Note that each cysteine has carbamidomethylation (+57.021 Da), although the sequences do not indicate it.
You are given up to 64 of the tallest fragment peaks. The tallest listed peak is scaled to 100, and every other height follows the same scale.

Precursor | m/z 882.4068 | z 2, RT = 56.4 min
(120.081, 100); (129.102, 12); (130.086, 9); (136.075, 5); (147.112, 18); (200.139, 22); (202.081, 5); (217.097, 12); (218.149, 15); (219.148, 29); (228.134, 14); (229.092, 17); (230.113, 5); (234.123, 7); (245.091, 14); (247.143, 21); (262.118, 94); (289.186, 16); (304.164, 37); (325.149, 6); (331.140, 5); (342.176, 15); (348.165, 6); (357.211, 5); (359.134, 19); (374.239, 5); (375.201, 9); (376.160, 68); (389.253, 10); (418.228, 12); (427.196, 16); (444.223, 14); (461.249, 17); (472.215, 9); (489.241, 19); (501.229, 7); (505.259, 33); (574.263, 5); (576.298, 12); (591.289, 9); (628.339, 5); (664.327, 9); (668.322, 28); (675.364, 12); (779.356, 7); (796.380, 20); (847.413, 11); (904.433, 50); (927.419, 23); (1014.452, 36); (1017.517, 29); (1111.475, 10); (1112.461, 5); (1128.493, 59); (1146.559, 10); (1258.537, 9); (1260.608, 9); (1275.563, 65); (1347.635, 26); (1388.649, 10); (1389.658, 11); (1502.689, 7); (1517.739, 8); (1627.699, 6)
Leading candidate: not identified
Observed mass: 1762.799 Da

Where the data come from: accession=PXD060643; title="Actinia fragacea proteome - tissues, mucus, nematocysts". Species: Actinia fragacea. Sample details: material: nematocysts; extract: SDT buffer protein extract, trypsin digest. The proteins had been digested by trypsin. The measurements were made on Q Exactive HF.